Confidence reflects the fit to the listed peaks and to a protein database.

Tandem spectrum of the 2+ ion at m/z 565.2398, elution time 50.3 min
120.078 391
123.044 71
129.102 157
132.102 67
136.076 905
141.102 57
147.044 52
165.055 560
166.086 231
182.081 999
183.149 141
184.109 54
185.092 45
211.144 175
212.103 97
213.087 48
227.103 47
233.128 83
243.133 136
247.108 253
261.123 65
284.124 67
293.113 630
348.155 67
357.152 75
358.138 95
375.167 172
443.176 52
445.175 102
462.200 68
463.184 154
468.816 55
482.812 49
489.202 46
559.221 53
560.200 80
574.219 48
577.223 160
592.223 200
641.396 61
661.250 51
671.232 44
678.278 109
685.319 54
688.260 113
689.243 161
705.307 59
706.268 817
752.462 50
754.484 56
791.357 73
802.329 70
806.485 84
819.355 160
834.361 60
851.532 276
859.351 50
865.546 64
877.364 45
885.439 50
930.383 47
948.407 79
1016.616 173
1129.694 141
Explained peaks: y1 182.081, b2 212.103, b3 375.167, b4 462.200, b5 577.223, b6 706.268, b7 819.355, y2-H2O 293.113, b3-H2O 357.152, b3-NH3 358.138, b4-NH3 445.175, b5-H2O 559.221, b5-NH3 560.200, b6-H2O 688.260, b6-NH3 689.243, b7-NH3 802.329, b8-H2O 930.383, a2 184.109, a6 678.278, a7 791.357, internal PY-CO 233.128, internal EI 243.133, internal PY 261.123, internal PYS 348.155, internal PYSD 463.184, internal PYSDE 592.223, internal PYSDEI 705.307, Imm-Y 136.076
Ranked matches: {"NPYSDEIEY": "very high, 99%"}
Modifications: none
Monoisotopic mass: 1128.4611 Da
Bond coverage: 7 of 8

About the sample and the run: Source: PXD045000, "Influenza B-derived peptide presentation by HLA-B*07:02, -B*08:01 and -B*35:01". The sample under study is from Homo sapiens. Cryomilled cell lysis, HLA-I immunoaffinity purification with W6/32, acid elution, RP-HPLC fractionation pooled into 9 pools, iRT peptides spiked; DDA LC-MS/MS on Q Exactive Plus. Sample details: strain: C1R.B*35:01; material: B-lymphoblastoid cells; genotype: transfected with HLA-B*35:01; treatment: uninfected; extract: HLA class I peptides immunopurified with W6/32 antibody; fraction: pool 5. The spectra come from peptides that were not subjected to protease digestion.